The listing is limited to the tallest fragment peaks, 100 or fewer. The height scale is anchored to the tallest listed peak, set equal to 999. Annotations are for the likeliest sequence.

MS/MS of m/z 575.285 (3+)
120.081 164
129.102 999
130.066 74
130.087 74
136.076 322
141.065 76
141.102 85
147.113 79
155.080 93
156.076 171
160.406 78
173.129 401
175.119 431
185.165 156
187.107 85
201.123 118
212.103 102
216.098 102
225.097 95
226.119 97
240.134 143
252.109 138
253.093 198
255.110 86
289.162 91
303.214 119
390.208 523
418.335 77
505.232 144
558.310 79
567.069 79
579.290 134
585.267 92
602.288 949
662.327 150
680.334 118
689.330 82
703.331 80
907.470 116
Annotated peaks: 175.119 is y1 +R, 289.162 is y2 +N, 390.208 is y3 +T, 505.232 is y4 +D, 602.288 is y5 +P, 703.331 is y6 +T, 579.290 is b5, 680.334 is b6 +T, 907.470 is b8 +LN, 585.267 is y5-NH3, 662.327 is b6-H2O, 185.165 is a2, 216.098 is internal NT, 225.097 is internal DH-CO, 252.109 is internal HN, 253.093 is internal DH
Potential peptides:
1. VLDHNTLNNTPDTNR	99%
Elemental formula: C70H114N24O27
Theoretical neutral mass: 1722.8285 Da
Bonds covered: 9 of 14
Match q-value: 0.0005

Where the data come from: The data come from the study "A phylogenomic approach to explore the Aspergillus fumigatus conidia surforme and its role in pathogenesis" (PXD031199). Experimental condition: material: conidial surface peptides (trypsin shaving); medium: potato dextrose agar. Protease: trypsin. Spectra were acquired on Q Exactive HF.